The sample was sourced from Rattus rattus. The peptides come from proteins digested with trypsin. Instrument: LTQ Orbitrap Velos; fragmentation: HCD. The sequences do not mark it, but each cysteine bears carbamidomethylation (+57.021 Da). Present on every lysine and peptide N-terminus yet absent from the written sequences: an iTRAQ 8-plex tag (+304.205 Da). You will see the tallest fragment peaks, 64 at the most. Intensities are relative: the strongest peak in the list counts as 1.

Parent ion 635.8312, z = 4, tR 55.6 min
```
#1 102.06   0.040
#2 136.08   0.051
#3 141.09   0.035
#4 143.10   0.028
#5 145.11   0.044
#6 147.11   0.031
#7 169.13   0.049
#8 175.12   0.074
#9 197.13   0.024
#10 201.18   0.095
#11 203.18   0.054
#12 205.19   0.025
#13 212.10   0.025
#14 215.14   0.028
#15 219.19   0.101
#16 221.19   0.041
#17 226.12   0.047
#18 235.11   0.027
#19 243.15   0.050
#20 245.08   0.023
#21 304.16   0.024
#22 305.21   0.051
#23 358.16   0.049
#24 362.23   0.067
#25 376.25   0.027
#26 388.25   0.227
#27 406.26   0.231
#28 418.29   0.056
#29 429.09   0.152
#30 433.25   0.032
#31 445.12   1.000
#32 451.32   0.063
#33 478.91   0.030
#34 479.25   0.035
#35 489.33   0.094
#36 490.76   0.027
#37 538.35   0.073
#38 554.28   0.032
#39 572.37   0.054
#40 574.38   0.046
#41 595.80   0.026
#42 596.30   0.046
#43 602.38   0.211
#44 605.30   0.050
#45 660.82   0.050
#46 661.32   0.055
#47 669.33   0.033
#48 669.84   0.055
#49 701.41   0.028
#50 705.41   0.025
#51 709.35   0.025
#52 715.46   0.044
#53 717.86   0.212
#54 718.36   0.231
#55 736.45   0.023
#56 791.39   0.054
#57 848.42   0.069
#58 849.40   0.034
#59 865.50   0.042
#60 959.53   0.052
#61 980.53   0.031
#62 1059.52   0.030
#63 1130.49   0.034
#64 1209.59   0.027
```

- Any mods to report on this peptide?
  No modifications to list.

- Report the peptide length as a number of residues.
  Peptide length = 16 residues.

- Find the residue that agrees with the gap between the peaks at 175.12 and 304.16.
  The spacing of 129.04 matches glutamate (E), whose residue mass is 129.04.

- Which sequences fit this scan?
  TPVLEDFPQNDDEKER
Estimated probability: 0.99

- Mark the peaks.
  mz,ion
102.06,E immonium
175.12,y1
304.16,y2
305.21,cleaved tag
358.16,int LED
406.26,b1
433.25,y4(2+)
478.91,y9(3+)
479.25,y9(3+) isotope
490.76,y5(2+)
554.28,int PVLED
574.38,a3
596.30,y7-H2O(2+)
602.38,b3
605.30,y7(2+)
660.82,y8-NH3(2+)
661.32,y8-NH3(2+) isotope
669.33,y8(2+)
709.35,y9-NH3(2+)
715.46,b4
717.86,y9(2+)
718.36,y9(2+) isotope
736.45,y3
791.39,y10(2+)
865.50,y4
959.53,b6
980.53,y5
1059.52,y15-NH3(2+)
1209.59,y7

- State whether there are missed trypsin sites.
  1, C-terminal to K14.